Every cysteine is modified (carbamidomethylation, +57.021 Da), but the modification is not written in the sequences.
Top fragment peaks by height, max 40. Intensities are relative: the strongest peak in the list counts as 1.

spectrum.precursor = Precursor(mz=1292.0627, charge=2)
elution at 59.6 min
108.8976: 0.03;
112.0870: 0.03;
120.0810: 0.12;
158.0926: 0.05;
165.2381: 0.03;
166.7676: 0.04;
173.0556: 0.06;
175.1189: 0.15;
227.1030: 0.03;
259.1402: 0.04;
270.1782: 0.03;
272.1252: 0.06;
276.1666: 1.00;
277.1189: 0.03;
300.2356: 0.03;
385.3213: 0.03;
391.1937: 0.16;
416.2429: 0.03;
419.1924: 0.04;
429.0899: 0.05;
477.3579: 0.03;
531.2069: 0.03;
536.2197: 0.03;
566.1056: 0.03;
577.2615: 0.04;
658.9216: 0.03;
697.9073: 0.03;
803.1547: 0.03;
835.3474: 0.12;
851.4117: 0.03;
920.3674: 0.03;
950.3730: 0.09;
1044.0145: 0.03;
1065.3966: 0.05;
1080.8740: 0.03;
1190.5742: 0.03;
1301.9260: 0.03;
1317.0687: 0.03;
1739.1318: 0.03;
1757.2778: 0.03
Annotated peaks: 175.1189: y(1), 276.1666: y(2), 391.1937: y(3), 577.2615: y(5), 835.3474: y(7), 950.3730: y(8), 1065.3966: y(9), 173.0556: b(1), 272.1252: b(2), 419.1924: b(3), 851.4117: b(6), 1190.5742: b(9), 158.0926: y(1)-NH3, 259.1402: y(2)-NH3, 227.1030: PE internal, 277.1189: FE internal, 112.0870: imm(R-NH3), 120.0810: imm(F)
Likeliest peptide: (+43.01)-EVFEFRPELVNDDDEEADDTR
Est. probability: 99%
Molecular formula: C108H159N29O45
Theoretical neutral mass: 2582.1045 Da
Error: +2.5 ppm
Matched intensity: 75%
Cleavages seen: 12 of 20
From protein: Zinc finger CCCH domain-containing protein 15 (ZC3H15, Q8WU90)
Location: 293-313
Species: Homo sapiens
Residues the ladder does not order: E4-R6, P7-L9, V10-D12, A17-D18

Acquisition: Source species: Homo sapiens. Conditions of this sample: clinical group: histologically normal; time: adult; material: CD4+ T cells; extract: basic reversed-phase peptide fractionation; method: basic reversed-phase fractionation, LTQ Orbitrap Velos; fraction: 18. The protease used was trypsin. The data were collected using HCD fragmentation.